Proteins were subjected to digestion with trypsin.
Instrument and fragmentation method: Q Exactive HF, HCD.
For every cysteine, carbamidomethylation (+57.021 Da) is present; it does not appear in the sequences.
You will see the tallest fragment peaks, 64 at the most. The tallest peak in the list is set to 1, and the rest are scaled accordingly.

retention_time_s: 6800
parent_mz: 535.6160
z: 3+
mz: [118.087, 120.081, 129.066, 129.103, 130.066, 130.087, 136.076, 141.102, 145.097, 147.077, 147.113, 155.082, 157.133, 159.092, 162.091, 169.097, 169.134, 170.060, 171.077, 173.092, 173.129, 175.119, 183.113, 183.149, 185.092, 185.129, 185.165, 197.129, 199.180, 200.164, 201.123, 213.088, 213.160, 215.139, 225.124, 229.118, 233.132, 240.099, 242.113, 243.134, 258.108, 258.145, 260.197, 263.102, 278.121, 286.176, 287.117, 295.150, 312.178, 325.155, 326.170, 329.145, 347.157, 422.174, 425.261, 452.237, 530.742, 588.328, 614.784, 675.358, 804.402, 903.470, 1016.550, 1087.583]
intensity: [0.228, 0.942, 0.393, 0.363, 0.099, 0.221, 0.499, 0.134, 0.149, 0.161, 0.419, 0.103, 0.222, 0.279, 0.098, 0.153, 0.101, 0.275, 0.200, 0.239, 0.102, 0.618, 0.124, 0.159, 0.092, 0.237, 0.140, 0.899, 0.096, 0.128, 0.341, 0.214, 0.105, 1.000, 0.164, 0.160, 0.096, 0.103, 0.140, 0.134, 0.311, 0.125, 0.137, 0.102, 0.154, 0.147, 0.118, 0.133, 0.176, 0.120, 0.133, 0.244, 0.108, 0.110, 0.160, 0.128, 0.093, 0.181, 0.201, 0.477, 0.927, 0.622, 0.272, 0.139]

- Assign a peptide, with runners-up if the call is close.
  EISSTALVESYIHR
Assignment confidence: almost certain

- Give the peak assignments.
  175.12: y1, 312.18: y2, 425.26: y3, 588.33: y4, 675.36: y5, 804.40: y6, 903.47: y7, 452.24: y7 2+, 1016.55: y8, 1087.58: y9, 243.13: b2, 295.15: y2-NH3, 225.12: b2-H2O, 215.14: a2, 286.18: internal TAL, 347.16: internal SSTA, 136.08: imm(Y)